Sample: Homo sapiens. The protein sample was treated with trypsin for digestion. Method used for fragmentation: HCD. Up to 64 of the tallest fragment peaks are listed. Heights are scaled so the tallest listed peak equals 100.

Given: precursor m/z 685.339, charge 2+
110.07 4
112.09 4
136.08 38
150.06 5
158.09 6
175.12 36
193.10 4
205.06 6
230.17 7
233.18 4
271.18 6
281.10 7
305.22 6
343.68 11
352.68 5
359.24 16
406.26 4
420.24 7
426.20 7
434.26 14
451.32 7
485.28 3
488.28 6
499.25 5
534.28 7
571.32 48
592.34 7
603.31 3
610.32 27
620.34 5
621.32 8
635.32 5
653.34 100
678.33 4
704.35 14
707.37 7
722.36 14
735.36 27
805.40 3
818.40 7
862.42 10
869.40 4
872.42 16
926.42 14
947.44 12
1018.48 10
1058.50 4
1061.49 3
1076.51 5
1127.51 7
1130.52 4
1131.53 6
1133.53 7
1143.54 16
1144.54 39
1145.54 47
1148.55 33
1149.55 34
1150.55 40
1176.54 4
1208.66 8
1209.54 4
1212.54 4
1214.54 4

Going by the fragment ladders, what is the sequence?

Neutral precursor mass: 1368.663 Da, from m/z 685.339 at charge 2+.

With water plus a proton (19.018) as the starting point, the y ladder from the C-terminus reads:
y1 175.12: +156.10 = R
y3 359.24: +184.12 = maybe A + L/I; order not shown
y4 488.28: +129.04 = E
y5 635.32: +147.04 = M(+15.99)
Mass difference, last y ion to MH+: 734.35 = unidentified residues

Beginning at a proton (1.007), read the b ions from the N-terminus:
b1 434.26: +433.25 = E with the terminal +304.21
b2 620.34: +186.08 = W
b3 735.36: +115.02 = D

Together the steps give (tmtpro)-EWDM(ox)E{184.12}R, with each open stretch written as its mass.

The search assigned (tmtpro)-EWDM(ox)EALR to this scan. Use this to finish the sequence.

The gap of 184.12 is AL, calculated 184.121.
The peptide's calculated mass is 1368.667 Da.

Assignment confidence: 0.99
What each peak is: {"112.09": "imm R-NH3", "158.09": "y1-NH3", "175.12": "y1", "271.18": "y2-NH3", "305.22": "cleaved tag", "359.24": "y3", "406.26": "a1", "434.26": "b1", "488.28": "y4", "571.32": "y5-CH4SO", "592.34": "a2", "620.34": "b2", "635.32": "y5", "653.34": "p-CH4SO 2+", "707.37": "a3", "735.36": "b3", "818.40": "b4-CH4SO", "872.42": "y7-CH4SO", "947.44": "b5-CH4SO", "1018.48": "b6-CH4SO"}